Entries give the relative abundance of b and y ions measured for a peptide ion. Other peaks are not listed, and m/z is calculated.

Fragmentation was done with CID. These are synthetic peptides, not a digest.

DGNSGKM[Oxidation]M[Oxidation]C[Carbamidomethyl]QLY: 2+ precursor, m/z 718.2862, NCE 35
-----
287.099|1 = b3
295.165|6 = y2
374.131|2 = b4
423.224|2 = y3
507.178|2 = b9^2+
559.247|4 = b6
571.207|21 = b10^2+
575.240|4 = y9^2+
583.254|6 = y4
627.749|100 = b11^2+
632.262|7 = y10^2+
660.773|12 = y11^2+
706.282|5 = b7
730.290|1 = y5
853.318|5 = b8
877.325|4 = y6
1005.420|3 = y7
1013.349|5 = b9
1062.442|8 = y8
1141.407|8 = b10
1149.474|3 = y9
-----

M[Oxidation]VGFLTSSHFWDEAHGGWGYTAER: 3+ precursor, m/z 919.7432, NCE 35
-----
304.133|5 = b3
348.669|2 = y6^2+
375.199|2 = y3
441.709|3 = y7^2+
451.201|6 = b4
470.220|1 = y8^2+
476.246|4 = y4
488.731|5 = b9^2+
498.730|2 = y9^2+
562.266|4 = b10^2+
564.285|8 = b5
567.260|12 = y10^2+
602.778|7 = y11^2+
639.310|9 = y5
655.305|7 = b11^2+
665.333|3 = b6
667.300|17 = y12^2+
696.331|14 = y6
724.813|4 = y13^2+
752.365|3 = b7
777.340|18 = b13^2+
812.859|19 = b14^2+
839.397|8 = b8
881.388|15 = b15^2+
882.410|24 = y7
938.410|7 = b17^2+
939.432|19 = y8
959.916|15 = y16^2+
976.456|3 = b9
996.453|48 = y9
1003.432|14 = y17^2+
1031.449|6 = b18^2+
1046.948|43 = y18^2+
1059.960|4 = b19^2+
1097.472|78 = y19^2+
1123.524|9 = b10
1133.512|12 = y10
1141.492|6 = b20^2+
1154.014|85 = y20^2+
1192.016|5 = b21^2+
1204.549|3 = y11
1227.534|22 = b22^2+
1256.059|100 = y22^2+
1292.055|11 = b23^2+
1309.603|6 = b11
1333.592|8 = y12
1424.630|14 = b12
1448.619|2 = y13
1553.673|5 = b13
1624.710|6 = b14
1634.698|3 = y14
-----

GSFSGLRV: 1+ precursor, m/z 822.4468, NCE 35
-----
379.161|9 = b4
444.293|9 = y4
531.325|32 = y5
549.267|9 = b6
678.393|9 = y6
705.368|100 = b7
-----

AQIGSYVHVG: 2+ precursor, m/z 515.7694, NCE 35
-----
200.103|64 = b2
312.167|11 = y3
313.187|31 = b3
359.680|1 = y7^2+
370.208|6 = b4
411.235|9 = y4
416.222|6 = y8^2+
428.719|3 = b8^2+
457.241|6 = b5
478.253|7 = b9^2+
480.251|7 = y9^2+
574.298|10 = y5
620.304|4 = b6
661.330|12 = y6
718.352|100 = y7
719.372|34 = b7
831.436|99 = y8
856.431|3 = b8
-----

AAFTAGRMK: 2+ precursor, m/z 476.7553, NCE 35
-----
143.081|2 = b2
147.113|2 = y1
246.142|1 = y4^2+
278.153|3 = y2
281.660|2 = y5^2+
290.150|7 = b3
332.184|11 = y6^2+
338.182|1 = b7^2+
391.198|9 = b4
403.703|3 = b8^2+
405.718|100 = y7^2+
434.254|7 = y3
441.237|21 = y8^2+
462.235|5 = b5
491.276|38 = y4
562.313|44 = y5
663.361|48 = y6
675.357|5 = b7
806.398|10 = b8
810.429|13 = y7
-----

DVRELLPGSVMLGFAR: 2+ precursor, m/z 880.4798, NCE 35
-----
371.204|1 = b3
613.330|2 = b5
726.414|5 = b6
773.432|5 = y14^2+
793.439|1 = y7
823.467|100 = b7
1034.545|17 = y10
1066.589|2 = b10
1147.629|3 = y11
1197.630|1 = b11
1260.713|3 = y12
1310.714|1 = b12
1389.756|3 = y13
1585.841|2 = b15
-----

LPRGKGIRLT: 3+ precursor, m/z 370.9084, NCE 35
-----
276.684|6 = b5^2+
305.195|1 = b6^2+
344.229|1 = y6^2+
389.251|4 = y3
439.788|8 = b8^2+
450.791|4 = y8^2+
496.330|2 = b9^2+
499.317|100 = y9^2+
502.335|2 = y4
552.362|3 = b5
559.356|9 = y5
-----

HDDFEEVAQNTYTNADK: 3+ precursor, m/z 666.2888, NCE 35
-----
253.093|2 = b2
262.140|9 = y2
333.177|6 = y3
356.169|2 = y6^2+
368.120|2 = b3
387.140|8 = b6^2+
406.693|2 = y7^2+
436.675|77 = b7^2+
447.220|18 = y4
463.714|9 = y8^2+
472.193|61 = b8^2+
515.188|3 = b4
527.744|23 = y9^2+
536.223|16 = b9^2+
548.267|44 = y5
563.262|24 = y10^2+
593.244|57 = b10^2+
612.796|11 = y11^2+
644.231|100 = b5
677.318|1 = y12^2+
711.331|50 = y6
725.299|26 = b12^2+
773.274|57 = b6
775.823|16 = b13^2+
812.378|30 = y7
815.373|3 = y14^2+
832.845|7 = b14^2+
868.363|43 = b15^2+
872.342|76 = b7
925.877|17 = b16^2+
926.421|67 = y8
943.379|35 = b8
1054.480|20 = y9
1071.438|19 = b9
1125.517|9 = y10
1185.481|7 = b10
-----

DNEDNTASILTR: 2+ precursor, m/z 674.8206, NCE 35
-----
230.077|10 = b2
276.167|27 = y2
359.120|14 = b3
389.251|100 = y3
438.251|2 = y8^2+
474.147|12 = b4
502.335|33 = y4
560.286|12 = y10^2+
588.190|14 = b5
589.367|84 = y5
617.307|8 = y11^2+
660.404|56 = y6
689.237|19 = b6
760.274|24 = b7
761.452|40 = y7
847.306|13 = b8
875.495|33 = y8
960.391|30 = b9
990.521|50 = y9
1073.475|24 = b10
1119.564|24 = y10
1174.522|14 = b11
-----

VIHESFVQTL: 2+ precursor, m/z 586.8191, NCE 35
-----
213.160|4 = b2
233.150|31 = y2
283.650|6 = b5^2+
350.219|4 = b3
361.208|13 = y3
460.277|8 = y4
470.748|12 = b8^2+
479.261|6 = b4
480.743|6 = y8^2+
521.272|100 = b9^2+
537.285|6 = y9^2+
566.293|4 = b5
713.362|19 = b6
812.430|46 = b7
823.420|4 = y7
940.489|75 = b8
960.479|4 = y8
1041.536|6 = b9
-----

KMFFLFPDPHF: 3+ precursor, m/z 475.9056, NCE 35
-----
166.086|1 = y1
306.642|59 = y5^2+
334.185|3 = b5^2+
380.177|15 = y6^2+
400.198|13 = y3
407.720|39 = b6^2+
456.246|2 = b7^2+
513.760|3 = b8^2+
515.225|2 = y4
554.280|6 = b4
612.278|100 = y5
630.815|2 = b10^2+
667.364|69 = b5
759.346|4 = y6
814.432|29 = b6
-----

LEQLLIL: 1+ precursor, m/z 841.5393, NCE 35
-----
371.193|2 = b3
484.277|6 = b4
597.361|37 = b5
599.413|3 = y5
710.445|100 = b6
-----